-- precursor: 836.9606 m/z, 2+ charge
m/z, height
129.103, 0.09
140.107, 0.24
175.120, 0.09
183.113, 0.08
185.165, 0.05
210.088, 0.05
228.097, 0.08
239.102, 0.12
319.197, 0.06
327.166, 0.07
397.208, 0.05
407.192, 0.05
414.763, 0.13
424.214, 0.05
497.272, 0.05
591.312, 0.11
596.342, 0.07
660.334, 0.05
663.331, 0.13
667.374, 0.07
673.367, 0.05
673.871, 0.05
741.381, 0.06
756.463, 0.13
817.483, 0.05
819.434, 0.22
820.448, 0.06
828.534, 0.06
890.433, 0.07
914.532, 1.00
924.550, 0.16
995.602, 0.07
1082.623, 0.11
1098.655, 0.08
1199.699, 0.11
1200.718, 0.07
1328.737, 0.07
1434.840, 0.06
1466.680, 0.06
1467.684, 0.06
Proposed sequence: ASSVETK(prop)PGASK(prop)VATK
Posterior probability: 40%
Other candidates: anything else [60%]
Observed mass: 1671.907 Da
Peak assignments: 129.103 y1-H2O+ | 228.097 b3-H2O+ | 319.197 y3+ | 327.166 b4-H2O+ | 497.272 int. PGASK(prop) | 596.342 int. PGASK(prop)V | 741.381 b7-H2O+ | 817.483 y8+ | 914.532 y9+ | 1098.655 y10+ | 1199.699 y11+ | 1328.737 y12+

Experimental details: organism=Homo sapiens. Conditions of this sample: strain: U2OS; material: cells (histone gel bands from total extract). The digestion used trypsin. For these measurements the instrument was Q Exactive HF and fragmentation was done by HCD.